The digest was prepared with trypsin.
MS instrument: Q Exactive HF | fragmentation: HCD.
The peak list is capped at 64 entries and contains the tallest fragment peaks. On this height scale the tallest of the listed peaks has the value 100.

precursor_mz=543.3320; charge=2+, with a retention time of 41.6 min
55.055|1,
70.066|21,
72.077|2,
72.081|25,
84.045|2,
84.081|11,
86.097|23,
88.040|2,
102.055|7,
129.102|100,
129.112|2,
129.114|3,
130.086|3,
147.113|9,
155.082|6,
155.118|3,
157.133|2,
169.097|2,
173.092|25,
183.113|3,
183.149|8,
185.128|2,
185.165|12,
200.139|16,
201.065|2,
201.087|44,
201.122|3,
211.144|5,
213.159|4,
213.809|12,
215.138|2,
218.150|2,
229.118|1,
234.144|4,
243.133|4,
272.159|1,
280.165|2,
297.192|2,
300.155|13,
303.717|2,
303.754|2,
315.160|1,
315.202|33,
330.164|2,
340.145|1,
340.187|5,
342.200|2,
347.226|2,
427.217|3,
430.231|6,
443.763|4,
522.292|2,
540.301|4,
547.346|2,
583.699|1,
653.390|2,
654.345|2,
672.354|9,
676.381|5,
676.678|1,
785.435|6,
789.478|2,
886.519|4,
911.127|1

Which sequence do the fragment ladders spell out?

A neutral mass of 1084.649 Da follows from the precursor at m/z 543.3320 with charge 2+.

From the C-terminus, the y series, with water plus one proton (19.018) as its origin:
y1 147.113: +128.095 = K
y2 234.144: +87.031 = S
y3 347.226: +113.082 = L/I
y5 547.346: +200.120 = a gap that could be L/I + S, or T + V
y6 676.381: +129.035 = E
y7 789.478: +113.097 = L/I
y8 886.519: +97.041 = P
Gap from the last y ion to MH+: 199.14 = a gap that could be A + K

From a start of one proton (1.007), the b ions read from the N-terminal end:
b2 200.139: +199.132 = a gap that could be A + K
b3 297.192: +97.053 = P

The steps fix (199.132 Da)PLE(200.120 Da)LSK, where a mass stands for residues that they leave open. Any L could be I.

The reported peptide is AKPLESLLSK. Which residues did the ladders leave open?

199.132 Da is AK, whose residues add up to 199.132.
200.120 Da is SL, whose residues add up to 200.116.
Whole peptide: calculated 1084.649 Da, measured 1084.649.

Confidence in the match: 0.99
Explained peaks: [(70.066, "imm. P"), (84.045, "imm. E-H2O"), (84.081, "imm. K-NH3"), (86.097, "imm. L/I"), (102.055, "imm. E"), (129.102, "y1-H2O"), (130.086, "y1-NH3"), (147.113, "y1"), (183.113, "b2-NH3"), (200.139, "b2"), (234.144, "y2"), (280.165, "b3-NH3"), (297.192, "b3"), (330.164, "int(LES)"), (340.187, "int(PLE)"), (347.226, "y3"), (427.217, "int(PLES)"), (443.763, "y8²⁺"), (522.292, "b5-NH3"), (540.301, "int(PLESL)"), (547.346, "y5"), (653.390, "int(PLESLL)"), (676.381, "y6"), (789.478, "y7"), (886.519, "y8")]
Apparently also in the isolation window: AEVIEIDPAK [z=2] - b2 201.087, y2 218.150, b3 300.155, y3 315.202, y4 430.231, y6 672.354, y7 785.435